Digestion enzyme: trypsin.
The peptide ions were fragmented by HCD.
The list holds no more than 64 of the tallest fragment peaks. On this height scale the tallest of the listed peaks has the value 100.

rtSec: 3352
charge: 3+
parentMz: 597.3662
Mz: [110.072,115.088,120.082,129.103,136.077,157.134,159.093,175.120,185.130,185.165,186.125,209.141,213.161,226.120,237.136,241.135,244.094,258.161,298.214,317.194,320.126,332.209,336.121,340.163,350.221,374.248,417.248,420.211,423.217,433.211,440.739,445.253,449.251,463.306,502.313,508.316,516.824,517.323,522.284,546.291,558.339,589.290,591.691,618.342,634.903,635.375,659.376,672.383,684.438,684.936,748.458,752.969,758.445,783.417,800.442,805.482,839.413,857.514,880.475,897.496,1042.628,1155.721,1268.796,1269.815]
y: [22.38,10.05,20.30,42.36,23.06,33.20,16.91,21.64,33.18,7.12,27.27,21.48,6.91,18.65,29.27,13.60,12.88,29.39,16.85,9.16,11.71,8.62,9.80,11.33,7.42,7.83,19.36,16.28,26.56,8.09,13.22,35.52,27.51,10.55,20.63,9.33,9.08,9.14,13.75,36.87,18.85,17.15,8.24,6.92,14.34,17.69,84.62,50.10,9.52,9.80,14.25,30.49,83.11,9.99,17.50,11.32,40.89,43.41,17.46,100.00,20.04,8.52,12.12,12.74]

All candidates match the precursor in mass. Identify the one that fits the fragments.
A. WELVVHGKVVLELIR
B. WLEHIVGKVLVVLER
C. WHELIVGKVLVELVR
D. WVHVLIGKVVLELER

D
Ion types: b and y; matched: 1 for A, 2 for B, 1 for C and 18 for D.

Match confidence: 99%
Peak annotations:
m/z 659.376: y5
m/z 758.445: y6
m/z 857.514: y7
m/z 546.291: y4
m/z 752.969: y13²⁺
m/z 258.161: a2
m/z 237.136: internal-VH
m/z 186.125: internal-GK
m/z 423.217: b3
m/z 110.072: Imm-H
m/z 175.120: y1
m/z 209.141: internal-VH-CO
m/z 502.313: y13³⁺
m/z 1042.628: y9
m/z 417.248: y3
m/z 635.375: b5
m/z 159.093: Imm-W
m/z 634.903: y11²⁺
m/z 748.458: b6
m/z 522.284: b4
m/z 1268.796: y11
m/z 805.482: b7
m/z 463.306: internal-HVLI
m/z 684.936: y12²⁺ isotope
m/z 684.438: y12²⁺
m/z 508.316: b9-NH3²⁺
m/z 517.323: b9²⁺ isotope
m/z 516.824: b9²⁺
m/z 1155.721: y10
m/z 591.691: p-NH3³⁺
m/z 350.221: internal-HVL
m/z 185.165: internal-VL-CO
m/z 213.161: internal-VL